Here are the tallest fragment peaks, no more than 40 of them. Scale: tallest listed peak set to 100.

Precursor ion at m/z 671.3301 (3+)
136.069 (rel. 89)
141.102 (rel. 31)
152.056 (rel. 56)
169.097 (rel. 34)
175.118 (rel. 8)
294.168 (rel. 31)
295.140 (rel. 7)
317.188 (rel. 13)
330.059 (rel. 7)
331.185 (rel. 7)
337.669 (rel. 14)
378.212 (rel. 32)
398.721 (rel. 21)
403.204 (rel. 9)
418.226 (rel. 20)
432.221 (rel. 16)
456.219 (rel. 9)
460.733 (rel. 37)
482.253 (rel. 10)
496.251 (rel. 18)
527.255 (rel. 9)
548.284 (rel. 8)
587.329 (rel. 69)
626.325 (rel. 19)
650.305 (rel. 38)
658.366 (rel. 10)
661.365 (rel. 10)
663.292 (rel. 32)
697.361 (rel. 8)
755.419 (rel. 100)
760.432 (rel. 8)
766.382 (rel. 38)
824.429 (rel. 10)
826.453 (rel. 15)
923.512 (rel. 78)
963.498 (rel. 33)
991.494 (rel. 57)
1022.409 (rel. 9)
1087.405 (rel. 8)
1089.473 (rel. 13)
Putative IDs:
1. RSPDAVAS[Phospho]PGAPAPAPAPFR (0.99)
Mods: phosphorylation on S8
Elemental formula: C86H135N26O28P
Monoisotopic mass: 2010.9677 Da
Precursor mass error: +0.4 ppm
Matched intensity: 61%
Cleavages seen: 10 of 19
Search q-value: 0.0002
Protein: Homeobox protein unc-4 homolog (UNCX, A6NJT0)
Protein's organism: Homo sapiens
Order not shown by the fragments: R1-D4, S8-A11, P16-F19
Matched peaks: 141.102: int AP-CO, 169.097: int AP, 175.118: y1, 294.168: y5^2, 378.212: y7^2, 432.221: b9-H3PO4^2, 456.219: b4, 460.733: b10-H3PO4^2, 496.251: b11-H3PO4^2, 527.255: b5, 587.329: y5, 626.325: b6, 658.366: y6, 697.361: b7, 755.419: y7, 766.382: b8-H3PO4, 826.453: y8, 923.512: y9, 991.494: b11-H3PO4, 1089.473: b11

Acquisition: Species sampled: Homo sapiens. Experimental condition: material: cancer cell line. Peptides were produced with trypsin as the protease. The measurements were made on Q Exactive Plus.